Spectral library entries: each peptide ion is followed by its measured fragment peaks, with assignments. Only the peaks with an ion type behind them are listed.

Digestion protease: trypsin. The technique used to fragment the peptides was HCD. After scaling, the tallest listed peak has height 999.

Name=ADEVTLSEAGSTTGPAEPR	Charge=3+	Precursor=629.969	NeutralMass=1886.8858
peak_mz,norm. int.,Annotation
1043.507,107,y_11
972.476,187,y_10
915.455,89,y_9
828.423,235,y_8
737.362,114,y_15(2+)
727.372,486,y_7
626.325,999,y_6
611.304,145,b_6-H2O
569.303,723,y_5
516.228,119,b_5
498.220,97,b_5-H2O
472.250,133,y_4
415.182,221,b_4
414.714,74,y_8(2+)
387.187,94,a_4
316.114,492,b_3
313.666,177,y_6(2+)
298.139,91,int PAE
288.119,143,a_3
285.155,323,y_5(2+)
272.171,846,y_2
255.145,113,y_2-NH3
245.076,195,int DE
217.081,164,int SE
215.139,108,int TL
201.123,132,int VT
187.144,151,int TL-CO
187.071,534,b_2
183.113,87,int VT-H2O
175.119,87,y_1
159.076,200,a_2
Est. probability: 0.99